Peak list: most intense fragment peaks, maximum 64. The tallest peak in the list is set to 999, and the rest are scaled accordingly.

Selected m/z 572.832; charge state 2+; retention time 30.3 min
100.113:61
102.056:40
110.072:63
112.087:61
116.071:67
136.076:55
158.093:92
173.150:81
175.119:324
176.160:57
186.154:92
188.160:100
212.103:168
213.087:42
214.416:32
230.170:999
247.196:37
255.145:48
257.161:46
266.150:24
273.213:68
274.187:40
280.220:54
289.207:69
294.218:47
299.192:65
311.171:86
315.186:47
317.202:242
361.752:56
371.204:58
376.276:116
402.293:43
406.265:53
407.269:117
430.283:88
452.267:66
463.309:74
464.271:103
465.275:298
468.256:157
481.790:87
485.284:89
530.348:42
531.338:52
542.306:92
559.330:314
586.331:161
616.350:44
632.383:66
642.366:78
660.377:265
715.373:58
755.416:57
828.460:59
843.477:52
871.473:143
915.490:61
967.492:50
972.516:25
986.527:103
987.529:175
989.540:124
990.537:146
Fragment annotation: y1 +R at 175.119, y2 +V at 274.187, y4 +PN at 485.284, y5 +T at 586.331, y6 +E at 715.373, y7 +I at 828.460, b1 +(+229.16)-S at 317.202, b2 +I at 430.283, b3 +E at 559.330, b4 +T at 660.377, b6 +PN at 871.473, y1-17 at 158.093, y2-17 at 257.161, y3-17 at 371.204, y4-17 at 468.256, b4-18 at 642.366, a1 at 289.207, a2 at 402.293, a3 at 531.338, a4 at 632.383, a6 at 843.477, internal-PNV at 311.171, imm(E) at 102.056, imm(R-17) at 112.087, tag ion at 230.170
Best match: (+229.16)-SIETPNVR - 99%
Mods: a TMT 6/10/11-plex tag on the N-terminus
Explained intensity: 54%
Bonds covered: 6 of 7
Neutral mass: 1143.649 Da
Stretches of unproven order: P5-N6

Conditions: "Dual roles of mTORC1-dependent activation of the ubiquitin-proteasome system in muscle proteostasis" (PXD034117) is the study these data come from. The analysed material came from Mus musculus. Recorded for this sample: material: skeletal muscle. enzyme=trypsin. The spectra were recorded on Q Exactive HF.